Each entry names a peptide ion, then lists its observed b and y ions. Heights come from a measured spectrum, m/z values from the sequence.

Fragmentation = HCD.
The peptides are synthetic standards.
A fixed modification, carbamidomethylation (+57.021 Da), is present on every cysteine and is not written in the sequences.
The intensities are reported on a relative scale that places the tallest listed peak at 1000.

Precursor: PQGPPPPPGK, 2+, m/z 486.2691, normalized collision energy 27
147.1128: 30 = y(1)
204.1343: 20 = y(2)
226.1186: 630 = b(2)
283.1401: 220 = b(3)
301.1870: 190 = y(3)
345.2027: 80 = y(7)++
380.1928: 40 = b(4)
398.2398: 190 = y(4)
437.7427: 80 = y(9)++
477.2456: 160 = b(5)
495.2926: 260 = y(5)
574.2984: 60 = b(6)
592.3453: 290 = y(6)
671.3511: 70 = b(7)
689.3981: 240 = y(7)
746.4196: 1000 = y(8)
825.4254: 20 = b(9)
874.4781: 90 = y(9)

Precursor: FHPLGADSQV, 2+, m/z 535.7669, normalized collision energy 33
118.0863: 240 = y(1)
246.1448: 60 = y(2)
285.1346: 1000 = b(2)
312.1686: 40 = b(6)++
333.1768: 20 = y(3)
369.6821: 160 = b(7)++
382.1874: 70 = b(3)
413.1981: 140 = b(8)++
495.2714: 180 = b(4)
552.2929: 180 = b(5)
623.3300: 350 = b(6)
738.3569: 510 = b(7)
786.3992: 50 = y(8)
825.3890: 240 = b(8)
953.4476: 150 = b(9)

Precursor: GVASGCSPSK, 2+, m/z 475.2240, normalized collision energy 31
147.1128: 160 = y(1)
157.0972: 500 = b(2)
228.1343: 130 = b(3)
234.1448: 50 = y(2)
315.1663: 30 = b(4)
331.1976: 270 = y(3)
361.6605: 50 = y(7)++
397.1791: 60 = y(8)++
418.2296: 90 = y(4)
578.2603: 70 = y(5)
635.2817: 400 = y(6)
722.3138: 670 = y(7)
793.3509: 1000 = y(8)

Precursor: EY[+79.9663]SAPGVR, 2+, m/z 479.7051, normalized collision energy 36
175.1190: 150 = y(1)
214.6344: 70 = y(4)++
274.1874: 20 = y(2)
331.2088: 120 = y(3)
373.0795: 30 = b(2)
428.2616: 1000 = y(4)
460.1116: 10 = b(3)
499.2987: 150 = y(5)
586.3307: 370 = y(6)
829.3604: 40 = y(7)